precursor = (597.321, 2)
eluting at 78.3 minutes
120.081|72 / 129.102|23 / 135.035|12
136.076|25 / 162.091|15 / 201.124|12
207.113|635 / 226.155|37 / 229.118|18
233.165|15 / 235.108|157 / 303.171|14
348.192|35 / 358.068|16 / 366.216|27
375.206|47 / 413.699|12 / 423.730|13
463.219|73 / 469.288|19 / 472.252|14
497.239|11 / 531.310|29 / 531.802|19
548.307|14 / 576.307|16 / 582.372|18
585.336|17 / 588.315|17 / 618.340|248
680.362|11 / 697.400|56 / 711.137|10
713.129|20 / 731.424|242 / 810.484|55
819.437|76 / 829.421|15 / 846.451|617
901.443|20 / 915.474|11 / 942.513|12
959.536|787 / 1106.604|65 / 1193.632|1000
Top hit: SFLDISRPKM
Reliability: secure
Chemical formula: C53H88N14O15S
Explained intensity: 92%
Bonds covered: 7 of 9
Order not shown by the fragments: P8-M10
Matched peaks: y3+ 375.206; y4+ 531.310; y5+ 618.340; y6+ 731.424; y6++ 366.216; y7+ 846.451; y7++ 423.730; y8+ 959.536; y9+ 1106.604; b2+ 235.108; b3+ 348.192; b4+ 463.219; b5+ 576.307; b7+ 819.437; y7-NH3+ 829.421; y8-NH3+ 942.513; a2+ 207.113; a5+ 548.307; parent-H2O++ 588.315; parent+ 1193.632; internal IS 201.124; internal PK 226.155; internal LD 229.118; internal SRPK 469.288; internal DISR 472.252; immonium F 120.081

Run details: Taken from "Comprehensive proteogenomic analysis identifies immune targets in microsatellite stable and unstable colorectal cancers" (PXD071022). The sample was prepared from Homo sapiens. Conditions of this sample: material: primary tumor tissue (colon); clinical group: colorectal adenocarcinoma; extract: HLA class I peptides (W6/32 immunoprecipitation). The workflow contained no protease digestion step. Spectra from Orbitrap Ascend.